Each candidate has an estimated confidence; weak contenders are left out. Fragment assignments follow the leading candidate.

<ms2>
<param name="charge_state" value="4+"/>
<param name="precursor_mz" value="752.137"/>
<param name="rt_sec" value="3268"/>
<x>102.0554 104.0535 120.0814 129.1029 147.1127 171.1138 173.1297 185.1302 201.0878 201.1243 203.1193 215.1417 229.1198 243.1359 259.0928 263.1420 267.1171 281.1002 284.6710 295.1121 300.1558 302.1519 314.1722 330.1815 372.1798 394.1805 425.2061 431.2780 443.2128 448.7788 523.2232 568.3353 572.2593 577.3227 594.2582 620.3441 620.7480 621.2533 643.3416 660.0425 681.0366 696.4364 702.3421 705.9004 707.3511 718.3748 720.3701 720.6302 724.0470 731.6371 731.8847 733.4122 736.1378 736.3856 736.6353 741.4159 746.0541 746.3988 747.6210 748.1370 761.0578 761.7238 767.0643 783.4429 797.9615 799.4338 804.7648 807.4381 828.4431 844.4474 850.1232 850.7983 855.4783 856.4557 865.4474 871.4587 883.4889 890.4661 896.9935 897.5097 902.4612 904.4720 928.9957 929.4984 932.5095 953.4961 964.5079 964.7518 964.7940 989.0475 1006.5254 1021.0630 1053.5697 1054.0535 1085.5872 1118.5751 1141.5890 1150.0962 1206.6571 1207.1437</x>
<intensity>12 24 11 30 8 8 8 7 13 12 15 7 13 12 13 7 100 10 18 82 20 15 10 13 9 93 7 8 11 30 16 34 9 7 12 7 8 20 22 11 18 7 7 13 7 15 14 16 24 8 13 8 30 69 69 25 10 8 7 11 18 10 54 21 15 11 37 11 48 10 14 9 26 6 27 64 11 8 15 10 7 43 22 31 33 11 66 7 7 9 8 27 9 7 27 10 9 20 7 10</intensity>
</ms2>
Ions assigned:
147.1127	y1 +K
431.2780	y4 +AGR
568.3353	y5 +H
284.6710	y5(2+)
696.4364	y6 +K
783.4429	y7 +S
448.7788	y8(2+) +L
577.3227	y11(2+) +AAD
705.9004	y13(2+) +KE
741.4159	y14(2+) +A
797.9615	y15(2+) +I
855.4783	y16(2+) +D
928.9957	y17(2+) +M(ox)
964.5079	y18(2+) +A
643.3416	y18(3+)
1021.0630	y19(2+) +I
681.0366	y19(3+)
1085.5872	y20(2+) +E
724.0470	y20(3+)
1150.0962	y21(2+) +E
767.0643	y21(3+)
1206.6571	y22(2+) +L
804.7648	y22(3+)
828.4431	y23(3+) +A
871.4587	y24(3+) +E
904.4720	y25(3+) +V
953.4961	y26(3+) +F
295.1121	b2 +M(ox)F
394.1805	b3 +V
523.2232	b4 +E
594.2582	b5 +A
707.3511	b6 +L
129.1029	y1-18
896.9935	y17-64(2+)
932.5095	y18-64(2+)
989.0475	y19-64(2+)
1053.5697	y20-64(2+)
1141.5890	y21-17(2+)
330.1815	b3-64
267.1171	a2
736.1378	precursor-64(4+)
747.6210	precursor-18(4+)
173.1297	internal-LS-28
185.1302	internal-AL
201.0878	internal-EA
201.1243	internal-LS
215.1417	internal-LE-28
229.1198	internal-VE
243.1359	internal-LE
259.0928	internal-EE
300.1558	internal-VEA
314.1722	internal-EAL
372.1798	internal-LEE
443.2128	internal-EALE
102.0554	immonium E
104.0535	immonium M
120.0814	immonium F
736.3856	precursor-64(4+) M+1
736.6353	precursor-64(4+) M+2
929.4984	y17(2+) M+1
Candidate: M(ox)FVEALEEIAM(ox)DIAKEAADLSKHAGRK (0.99)
Modified residues: oxidation on M1 and oxidation on M11
Matched intensity: 78%
Cleavages seen: 21 of 26
Protein match: Archaeal histone A (HMmA, Q6M085)
Observed mass: 3004.519 Da

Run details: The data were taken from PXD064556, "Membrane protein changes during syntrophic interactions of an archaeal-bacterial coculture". The study's record names Nitratidesulfovibrio vulgaris str. Hildenborough and Methanococcus maripaludis S2. Sample conditions: treatment: monoculture; material: whole cells; medium: CCMA medium, anaerobic, 37 °C; time: stationary phase. Digestion enzyme: trypsin. Precursors were fragmented using HCD; instrument: Orbitrap Exploris 480.